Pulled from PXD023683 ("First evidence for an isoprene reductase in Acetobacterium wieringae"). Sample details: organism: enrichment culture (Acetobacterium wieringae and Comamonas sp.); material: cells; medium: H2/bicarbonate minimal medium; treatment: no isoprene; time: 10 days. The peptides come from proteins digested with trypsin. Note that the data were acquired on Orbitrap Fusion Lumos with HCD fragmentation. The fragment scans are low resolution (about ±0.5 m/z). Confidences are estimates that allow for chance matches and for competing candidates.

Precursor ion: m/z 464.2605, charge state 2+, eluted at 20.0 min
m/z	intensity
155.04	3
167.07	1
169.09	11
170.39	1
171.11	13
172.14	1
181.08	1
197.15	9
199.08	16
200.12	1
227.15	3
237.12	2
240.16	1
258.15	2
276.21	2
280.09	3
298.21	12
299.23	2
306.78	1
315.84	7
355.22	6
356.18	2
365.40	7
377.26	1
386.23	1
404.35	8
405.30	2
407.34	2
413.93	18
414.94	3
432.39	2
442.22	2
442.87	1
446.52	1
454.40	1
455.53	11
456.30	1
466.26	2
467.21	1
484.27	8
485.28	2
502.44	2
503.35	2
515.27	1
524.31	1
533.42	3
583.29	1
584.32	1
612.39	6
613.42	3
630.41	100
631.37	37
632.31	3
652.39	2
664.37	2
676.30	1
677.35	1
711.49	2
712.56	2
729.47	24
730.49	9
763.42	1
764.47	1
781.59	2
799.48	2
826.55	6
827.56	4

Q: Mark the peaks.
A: a2 = 171.11; b2 = 199.08; y2 = 276.21; b3-H2O = 280.09; b3 = 298.21; y5++ = 315.84; y6++ = 365.40; y3 = 404.35; y3 iso1 = 405.30; y7++ = 413.93; p-H2O++ = 455.53; y4 = 533.42; y5-H2O = 612.39; y5 = 630.41; y5 iso1 = 631.37; b6 = 652.39; y6 = 729.47; y6 iso1 = 730.49; y7 = 826.55; y7 iso1 = 827.56

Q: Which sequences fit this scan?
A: {"TPVPEKEK": "99%"}

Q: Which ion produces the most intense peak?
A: Assignment for m/z 630.41: y5, i.e. the last 5 residues (PEKEK), charge 1+.

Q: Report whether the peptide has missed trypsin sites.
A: 1 (after K6).